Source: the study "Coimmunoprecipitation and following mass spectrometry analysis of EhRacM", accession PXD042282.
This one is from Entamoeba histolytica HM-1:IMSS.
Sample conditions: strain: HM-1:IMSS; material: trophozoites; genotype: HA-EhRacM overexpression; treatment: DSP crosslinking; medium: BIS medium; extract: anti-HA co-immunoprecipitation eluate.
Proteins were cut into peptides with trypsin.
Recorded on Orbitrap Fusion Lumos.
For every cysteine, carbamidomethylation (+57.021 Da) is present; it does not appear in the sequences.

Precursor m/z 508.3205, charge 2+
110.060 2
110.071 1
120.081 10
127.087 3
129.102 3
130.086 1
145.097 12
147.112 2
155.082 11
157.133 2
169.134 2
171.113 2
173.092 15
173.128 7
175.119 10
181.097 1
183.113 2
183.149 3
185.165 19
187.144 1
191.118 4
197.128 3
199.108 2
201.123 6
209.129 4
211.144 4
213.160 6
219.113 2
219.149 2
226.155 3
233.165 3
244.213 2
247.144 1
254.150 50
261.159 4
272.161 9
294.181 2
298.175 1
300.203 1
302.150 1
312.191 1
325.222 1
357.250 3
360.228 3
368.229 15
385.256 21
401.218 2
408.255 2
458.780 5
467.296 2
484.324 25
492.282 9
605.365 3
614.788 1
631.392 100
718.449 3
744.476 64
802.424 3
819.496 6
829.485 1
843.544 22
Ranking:
1. ATVIFVPLR [confident]
Mods: none; Precursor error: +3.8 ppm; Measured neutral mass: 1014.626 Da; Residues whose order the peaks leave open: A1-T2, I4-F5, P7-L8
Matched peaks: y1 175.119; y3 385.256; y4 484.324; y6 744.476; y7 843.544; b2 173.092; b3 272.161; y3-NH3 368.229; y4-NH3 467.296; b2-H2O 155.082; b3-H2O 254.150; a2 145.097; internal VP-CO 169.134; internal TV-CO 173.128; internal TV-H2O 183.113; internal PL-CO 183.149; internal VI-CO 185.165; internal VP 197.128; internal TV 201.123; internal PL 211.144; internal VI 213.160; internal FV-CO 219.149; internal IF-CO 233.165; internal FV 247.144; internal IF 261.159; internal VIF 360.228; immonium F 120.081